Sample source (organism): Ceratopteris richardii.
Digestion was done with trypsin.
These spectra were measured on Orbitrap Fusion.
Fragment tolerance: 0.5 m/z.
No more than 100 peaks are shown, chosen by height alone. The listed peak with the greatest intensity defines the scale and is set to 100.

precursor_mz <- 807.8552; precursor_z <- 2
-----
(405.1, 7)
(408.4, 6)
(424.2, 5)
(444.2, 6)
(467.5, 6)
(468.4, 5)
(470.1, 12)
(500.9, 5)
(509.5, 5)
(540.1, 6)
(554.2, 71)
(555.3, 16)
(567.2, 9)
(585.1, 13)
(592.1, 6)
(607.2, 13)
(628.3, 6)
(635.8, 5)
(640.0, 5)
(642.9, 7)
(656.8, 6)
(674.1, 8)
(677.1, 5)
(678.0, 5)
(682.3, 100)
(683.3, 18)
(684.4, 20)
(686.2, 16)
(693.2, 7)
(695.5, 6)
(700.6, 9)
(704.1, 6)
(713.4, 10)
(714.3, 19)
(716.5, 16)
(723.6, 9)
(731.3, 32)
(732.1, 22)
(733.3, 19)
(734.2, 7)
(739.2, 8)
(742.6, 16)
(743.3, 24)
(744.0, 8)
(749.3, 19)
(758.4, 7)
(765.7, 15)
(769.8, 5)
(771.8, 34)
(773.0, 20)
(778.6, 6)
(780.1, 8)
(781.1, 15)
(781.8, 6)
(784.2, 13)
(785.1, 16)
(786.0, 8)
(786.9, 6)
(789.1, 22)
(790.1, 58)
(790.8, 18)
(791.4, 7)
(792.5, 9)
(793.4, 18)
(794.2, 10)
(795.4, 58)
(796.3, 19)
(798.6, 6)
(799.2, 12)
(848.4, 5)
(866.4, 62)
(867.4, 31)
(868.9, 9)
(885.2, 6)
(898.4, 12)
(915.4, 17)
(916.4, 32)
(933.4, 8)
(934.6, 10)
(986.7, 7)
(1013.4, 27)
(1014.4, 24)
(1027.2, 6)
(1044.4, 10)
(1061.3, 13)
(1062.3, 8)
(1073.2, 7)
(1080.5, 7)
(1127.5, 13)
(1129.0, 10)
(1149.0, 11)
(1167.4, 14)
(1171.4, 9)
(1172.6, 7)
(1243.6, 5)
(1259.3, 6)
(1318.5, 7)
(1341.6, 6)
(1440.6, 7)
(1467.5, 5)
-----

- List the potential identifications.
  EDQDNFAIQSYER, very high

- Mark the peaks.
  * 554.2 = y4
* 682.3 = y5
* 795.4 = y6
* 866.4 = y7
* 1013.4 = y8
* 1127.5 = y9
* 743.3 = y12++
* 749.3 = b6
* 933.4 = b8
* 1061.3 = b9
* 1440.6 = b12
* 848.4 = y7-H2O
* 1467.5 = y12-H2O
* 470.1 = b4-H2O
* 585.1 = b5-NH3
* 731.3 = b6-H2O
* 915.4 = b8-H2O
* 916.4 = b8-NH3
* 1044.4 = b9-NH3
* 555.3 = y4 13C
* 683.3 = y5 13C
* 796.3 = y6 13C
* 867.4 = y7 13C
* 1062.3 = b9 13C

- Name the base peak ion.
  Assignment for m/z 682.3: y5, i.e. the last 5 residues (QSYER), charge 1+.